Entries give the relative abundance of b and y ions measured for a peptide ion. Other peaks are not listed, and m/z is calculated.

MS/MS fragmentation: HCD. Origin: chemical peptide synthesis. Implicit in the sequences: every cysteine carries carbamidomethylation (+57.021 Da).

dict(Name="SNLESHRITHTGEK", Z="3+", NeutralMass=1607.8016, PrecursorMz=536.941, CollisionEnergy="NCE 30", msms=[(147.1128, 15, "y1"), (202.0822, 53, "b2"), (315.1663, 9, "b3"), (333.1768, 4, "y3"), (412.7041, 5, "b7^2+"), (434.2245, 5, "y4"), (539.7913, 9, "y9^2+"), (571.2834, 6, "y5"), (583.3073, 52, "y10^2+"), (588.2994, 4, "b10^2+"), (638.8233, 20, "b11^2+"), (647.8286, 88, "y11^2+"), (667.3340, 4, "b12^2+"), (672.3311, 6, "y6"), (704.3706, 100, "y12^2+"), (731.8553, 18, "b13^2+"), (761.3920, 19, "y13^2+")])

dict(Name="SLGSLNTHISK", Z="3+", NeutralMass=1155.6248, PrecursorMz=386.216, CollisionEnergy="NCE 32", msms=[(147.1128, 52, "y1"), (201.1234, 72, "b2"), (234.1448, 96, "y2"), (242.6475, 2, "y4^2+"), (258.1448, 11, "b3"), (293.1714, 3, "y5^2+"), (345.1768, 1, "b4"), (347.2289, 47, "y3"), (350.1928, 11, "y6^2+"), (406.7349, 23, "y7^2+"), (450.2509, 12, "y8^2+"), (478.7616, 9, "y9^2+"), (484.2878, 43, "y4"), (585.3355, 50, "y5"), (699.3784, 100, "y6"), (810.4105, 3, "b8"), (812.4625, 22, "y7"), (899.4945, 1, "y8"), (956.5160, 3, "y9")])

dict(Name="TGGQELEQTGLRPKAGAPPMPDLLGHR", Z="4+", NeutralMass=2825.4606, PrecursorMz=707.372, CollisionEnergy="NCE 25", msms=[(159.0764, 12, "b2"), (175.1190, 14, "y1"), (344.1565, 13, "b4"), (369.1993, 23, "y3"), (404.2272, 92, "y7^2+"), (473.1991, 11, "b5"), (482.2834, 15, "y4"), (566.8002, 36, "y10^2+"), (586.2831, 10, "b6"), (595.3674, 14, "y5"), (597.9831, 28, "b18^3+"), (630.3340, 49, "b19^3+"), (635.8229, 6, "b12^2+"), (666.3481, 8, "y13^2+"), (674.0142, 31, "b20^3+"), (704.7214, 5, "y20^3+"), (706.3651, 15, "b21^3+"), (710.3944, 16, "y6"), (715.3257, 9, "b7"), (744.7075, 9, "b22^3+"), (747.7355, 10, "y21^3+"), (748.3968, 13, "b14^2+"), (782.4021, 4, "b23^3+"), (785.4302, 17, "y22^3+"), (807.4471, 100, "y7"), (812.4261, 4, "b16^2+"), (828.4445, 20, "y23^3+"), (843.3843, 7, "b8"), (847.9446, 12, "b17^2+"), (890.1378, 9, "y25^3+"), (896.4710, 6, "b18^2+"), (909.1450, 8, "y26^3+"), (938.4877, 13, "y8"), (1010.5176, 48, "b20^2+"), (1035.5404, 12, "y9"), (1116.5575, 8, "b22^2+")])

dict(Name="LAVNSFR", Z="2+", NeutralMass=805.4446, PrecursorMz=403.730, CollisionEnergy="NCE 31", msms=[(175.1190, 19, "y1"), (185.1284, 38, "b2"), (284.1969, 2, "b3"), (311.6690, 2, "y5^2+"), (322.1874, 5, "y2"), (409.2194, 14, "y3"), (523.2623, 62, "y4"), (622.3307, 100, "y5"), (693.3679, 70, "y6")])

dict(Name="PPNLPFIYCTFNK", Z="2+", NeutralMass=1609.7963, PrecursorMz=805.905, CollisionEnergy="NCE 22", msms=[(147.1128, 12, "y1"), (261.1557, 40, "y2"), (309.1557, 8, "b3"), (408.2242, 9, "y3"), (422.2398, 97, "b4"), (509.2718, 6, "y4"), (595.2892, 22, "y9^2+"), (669.3025, 10, "y5"), (708.8527, 6, "y11^2+"), (757.3790, 95, "y12^2+"), (779.4450, 40, "b7"), (832.3658, 25, "y6"), (942.5084, 26, "b8"), (1102.5391, 9, "b9"), (1189.5710, 100, "y9"), (1203.5867, 9, "b10"), (1302.6552, 8, "y10"), (1350.6552, 11, "b11"), (1416.6980, 7, "y11")])

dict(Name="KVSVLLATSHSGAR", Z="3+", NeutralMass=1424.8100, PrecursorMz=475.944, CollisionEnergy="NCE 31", msms=[(175.1190, 13, "y1"), (228.1707, 16, "b2"), (246.1561, 3, "y2"), (264.1379, 33, "y5^2+"), (303.1775, 18, "y3"), (307.6539, 21, "y6^2+"), (315.2027, 4, "b3"), (320.7232, 2, "b6^2+"), (356.2418, 2, "b7^2+"), (358.1777, 25, "y7^2+"), (390.2096, 65, "y4"), (393.6963, 37, "y8^2+"), (406.7657, 1, "b8^2+"), (414.2711, 10, "b4"), (450.2383, 46, "y9^2+"), (506.7803, 64, "y10^2+"), (518.8111, 3, "b10^2+"), (527.2685, 45, "y5"), (527.3552, 20, "b5"), (556.3146, 14, "y11^2+"), (562.3271, 2, "b11^2+"), (590.8379, 16, "b12^2+"), (599.8306, 93, "y12^2+"), (614.3005, 55, "y6"), (626.3564, 1, "b13^2+"), (640.4392, 13, "b6"), (649.3647, 35, "y13^2+"), (711.4763, 10, "b7"), (715.3482, 74, "y7"), (786.3853, 100, "y8"), (812.5240, 3, "b8"), (899.4694, 49, "y9"), (1012.5534, 20, "y10"), (1111.6218, 1, "y11"), (1198.6538, 1, "y12")])

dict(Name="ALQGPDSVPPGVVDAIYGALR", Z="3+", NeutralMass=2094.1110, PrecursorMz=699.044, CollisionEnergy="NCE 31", msms=[(175.1190, 38, "y1"), (185.1284, 29, "b2"), (416.2616, 44, "y4"), (579.3250, 85, "y5"), (582.2882, 12, "b6"), (615.8457, 22, "y12^2+"), (664.3721, 100, "y13^2+"), (692.4090, 28, "y6"), (763.4461, 37, "y7"), (768.3887, 52, "b8"), (878.4730, 85, "y8"), (977.5414, 31, "y9"), (1019.5156, 20, "b11"), (1118.5841, 16, "b12"), (1133.6313, 13, "y11"), (1230.6841, 18, "y12")])

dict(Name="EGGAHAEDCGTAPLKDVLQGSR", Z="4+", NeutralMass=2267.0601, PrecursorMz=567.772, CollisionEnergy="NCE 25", msms=[(175.1190, 2, "y1"), (187.0713, 1, "b2"), (224.1192, 2, "y4^2+"), (262.1510, 1, "y2"), (280.6612, 2, "y5^2+"), (319.1725, 13, "y3"), (371.5523, 18, "y10^3+"), (384.1514, 2, "b8^2+"), (395.2313, 3, "y11^3+"), (447.2310, 20, "y4"), (451.7563, 6, "y8^2+"), (501.2646, 2, "y14^3+"), (508.2984, 5, "y9^2+"), (543.2013, 2, "b11^2+"), (556.8248, 100, "y10^2+"), (560.3151, 9, "y5"), (592.3433, 31, "y11^2+"), (642.8671, 13, "y12^2+"), (659.3835, 2, "y6"), (671.3779, 20, "y13^2+"), (675.6655, 3, "y19^3+"), (694.6726, 4, "y20^3+"), (713.6797, 4, "y21^3+"), (751.3932, 2, "y14^2+"), (767.2955, 2, "b8"), (774.4105, 4, "y7"), (854.8834, 2, "b17^2+"), (902.5054, 2, "y8")])

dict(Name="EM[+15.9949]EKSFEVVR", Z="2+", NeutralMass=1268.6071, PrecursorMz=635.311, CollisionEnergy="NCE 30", msms=[(175.1190, 42, "y1"), (274.1874, 7, "y2"), (277.0853, 13, "b2"), (373.2558, 12, "y3"), (406.1279, 4, "b3"), (432.7505, 15, "y7^2+"), (497.2718, 8, "y8^2+"), (502.2984, 12, "y4"), (548.2550, 1, "b9^2+"), (570.7896, 22, "y9^2+"), (649.3668, 31, "y5"), (736.3988, 100, "y6"), (864.4938, 29, "y7"), (897.3658, 2, "b7"), (993.5364, 39, "y8"), (1095.5027, 2, "b9")])

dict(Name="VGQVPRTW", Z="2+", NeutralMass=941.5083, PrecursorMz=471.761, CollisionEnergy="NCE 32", msms=[(157.0972, 8, "b2"), (205.0972, 1, "y1"), (280.1530, 5, "y4^2+"), (285.1557, 34, "b3"), (306.1448, 2, "y2"), (384.2242, 2, "b4"), (462.2459, 3, "y3"), (559.2987, 100, "y4"), (658.3671, 31, "y5"), (738.4257, 1, "b7"), (786.4257, 10, "y6"), (843.4471, 43, "y7")])

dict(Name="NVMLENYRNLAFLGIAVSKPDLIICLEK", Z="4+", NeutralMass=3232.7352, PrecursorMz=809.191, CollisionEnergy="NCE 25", msms=[(147.1128, 5, "y1"), (214.1186, 47, "b2"), (276.1554, 3, "y2"), (345.1591, 17, "b3"), (458.2432, 4, "b4"), (549.2701, 3, "y4"), (567.7717, 8, "b9^2+"), (614.8521, 5, "y10^2+"), (624.3137, 11, "b10^2+"), (658.3682, 6, "y11^2+"), (659.8323, 10, "b11^2+"), (662.3542, 6, "y5"), (707.9023, 5, "y12^2+"), (733.3665, 7, "b12^2+"), (743.4209, 16, "y13^2+"), (799.9630, 7, "y14^2+"), (818.4193, 5, "b14^2+"), (828.4737, 46, "y15^2+"), (883.1595, 5, "y23^3+"), (885.0157, 8, "y16^2+"), (926.1737, 13, "y24^3+"), (958.5499, 17, "y17^2+"), (963.8684, 30, "y25^3+"), (994.0685, 5, "y18^2+"), (1003.5300, 6, "b18^2+"), (1007.5486, 100, "y26^3+"), (1100.6021, 25, "y9"), (1315.7290, 8, "y11"), (1318.6572, 8, "b11"), (1465.7256, 4, "b12")])